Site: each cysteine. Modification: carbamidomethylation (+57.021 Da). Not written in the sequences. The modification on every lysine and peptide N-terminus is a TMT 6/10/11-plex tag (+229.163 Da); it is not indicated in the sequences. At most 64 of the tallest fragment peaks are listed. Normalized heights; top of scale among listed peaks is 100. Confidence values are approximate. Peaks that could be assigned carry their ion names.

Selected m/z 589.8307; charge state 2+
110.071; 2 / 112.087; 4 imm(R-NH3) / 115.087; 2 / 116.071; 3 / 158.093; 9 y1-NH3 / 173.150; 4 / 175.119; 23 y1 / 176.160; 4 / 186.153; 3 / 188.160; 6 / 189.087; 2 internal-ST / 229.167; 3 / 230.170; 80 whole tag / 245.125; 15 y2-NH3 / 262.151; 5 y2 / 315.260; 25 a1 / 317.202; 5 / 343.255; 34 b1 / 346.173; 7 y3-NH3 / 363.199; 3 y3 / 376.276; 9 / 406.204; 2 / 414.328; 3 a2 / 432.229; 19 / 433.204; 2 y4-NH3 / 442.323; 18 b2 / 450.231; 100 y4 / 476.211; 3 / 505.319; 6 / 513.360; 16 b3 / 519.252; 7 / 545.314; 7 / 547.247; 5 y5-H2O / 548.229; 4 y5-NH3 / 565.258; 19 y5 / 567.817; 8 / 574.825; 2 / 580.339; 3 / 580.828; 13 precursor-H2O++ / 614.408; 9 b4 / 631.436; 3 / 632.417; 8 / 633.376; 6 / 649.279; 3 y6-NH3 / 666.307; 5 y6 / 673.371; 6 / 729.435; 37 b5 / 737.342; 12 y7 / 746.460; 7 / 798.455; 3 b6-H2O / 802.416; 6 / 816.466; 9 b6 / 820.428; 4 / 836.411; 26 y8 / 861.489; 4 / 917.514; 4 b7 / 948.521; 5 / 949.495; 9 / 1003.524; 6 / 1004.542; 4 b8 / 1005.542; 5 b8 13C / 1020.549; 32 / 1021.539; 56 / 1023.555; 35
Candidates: {"IVATN[Deamidated]STSR": "almost certain"}
Mods: deamidation on N5; Calculated monoisotopic mass: 1177.6506 Da; Intensity explained: 64%; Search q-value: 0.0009; Organism: Synechococcus elongatus; Order taken from the database: none

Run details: Sample: Synechococcus elongatus PCC 7942 = FACHB-805. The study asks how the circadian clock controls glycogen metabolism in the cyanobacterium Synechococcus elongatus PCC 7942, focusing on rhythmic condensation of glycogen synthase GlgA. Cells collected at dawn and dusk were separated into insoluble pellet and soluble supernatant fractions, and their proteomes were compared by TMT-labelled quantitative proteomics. The sample: strain: PCC 7942; time: dawn; extract: soluble supernatant fraction. Digestion enzyme: trypsin. The fragmentation method was HCD, and the measurements were made on Orbitrap Fusion Lumos.